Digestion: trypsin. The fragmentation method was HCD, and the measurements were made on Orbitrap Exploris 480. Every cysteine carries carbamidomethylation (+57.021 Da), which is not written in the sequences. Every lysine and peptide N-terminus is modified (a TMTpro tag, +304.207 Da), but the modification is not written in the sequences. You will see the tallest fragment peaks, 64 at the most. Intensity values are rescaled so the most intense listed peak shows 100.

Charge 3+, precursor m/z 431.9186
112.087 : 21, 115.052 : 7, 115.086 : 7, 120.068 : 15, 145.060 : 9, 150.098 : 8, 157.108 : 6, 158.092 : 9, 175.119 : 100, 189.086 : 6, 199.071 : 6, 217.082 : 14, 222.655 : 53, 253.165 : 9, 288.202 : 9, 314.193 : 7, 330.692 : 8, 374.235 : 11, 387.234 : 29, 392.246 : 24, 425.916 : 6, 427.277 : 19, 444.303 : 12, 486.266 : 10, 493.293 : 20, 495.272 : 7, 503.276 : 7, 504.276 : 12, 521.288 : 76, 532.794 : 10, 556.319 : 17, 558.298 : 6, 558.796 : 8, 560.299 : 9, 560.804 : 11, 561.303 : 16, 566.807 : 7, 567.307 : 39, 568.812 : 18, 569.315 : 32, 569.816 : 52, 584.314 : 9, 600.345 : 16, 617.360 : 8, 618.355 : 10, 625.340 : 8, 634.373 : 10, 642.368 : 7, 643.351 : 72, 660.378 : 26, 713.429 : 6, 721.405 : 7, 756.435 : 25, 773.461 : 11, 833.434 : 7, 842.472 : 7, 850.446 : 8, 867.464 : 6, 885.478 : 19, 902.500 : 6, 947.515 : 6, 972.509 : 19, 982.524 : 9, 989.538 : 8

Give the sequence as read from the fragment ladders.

The 3+ precursor ion, m/z 431.9186, has neutral mass 1292.734 Da.

y series | from C-terminus | start H2O + H+ (19.018):
y1 175.119: +156.101 = R
y3 444.303: +269.184 = a gap consistent with L/I + R
y5 660.378: +216.075 = a gap consistent with D + T, or E + S
y6 773.461: +113.083 = L/I
y7 902.500: +129.039 = E
MH+ minus the last y ion: 391.24 = S with the terminal +304.21

b ladder, starting at 1.007 for a proton, read from the N-terminus:
b1 392.246: +391.239 = S with the terminal +304.21
b2 521.288: +129.042 = E
b3 634.373: +113.085 = L/I
b4 721.405: +87.032 = S
b5 850.446: +129.041 = E
Subtract the last b ion from the whole peptide (MH+, less water): 425.28 = an unread stretch

Combined: SELSE[269.184 Da]R. These steps give only the mass of each gap. L stands for leucine or isoleucine, which have the same mass.

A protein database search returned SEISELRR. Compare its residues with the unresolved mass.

- LR: calculated 269.185, observed 269.184
The peptide's calculated mass is 1292.737 Da.

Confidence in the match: 0.95
Ions assigned: y1+ at 175.12, y3+ at 444.30, y3++ at 222.66, y5+ at 660.38, y5++ at 330.69, y6+ at 773.46, y6++ at 387.23, y7+ at 902.50, b1+ at 392.25, b2+ at 521.29, b3+ at 634.37, b4+ at 721.41, b5+ at 850.45, y1-H2O+ at 157.11, y1-NH3+ at 158.09, y2-NH3+ at 314.19, y3-NH3+ at 427.28, y4-NH3+ at 556.32, y5-H2O+ at 642.37, y5-NH3+ at 643.35, y6-NH3+ at 756.44, y7-NH3+ at 885.48, b2-H2O+ at 503.28, a2+ at 493.29, precursor-H2O+++ at 425.92, SE-CO internal at 189.09, SE-H2O internal at 199.07, SE internal at 217.08, SELR internal at 486.27, immonium R-NH3 at 112.09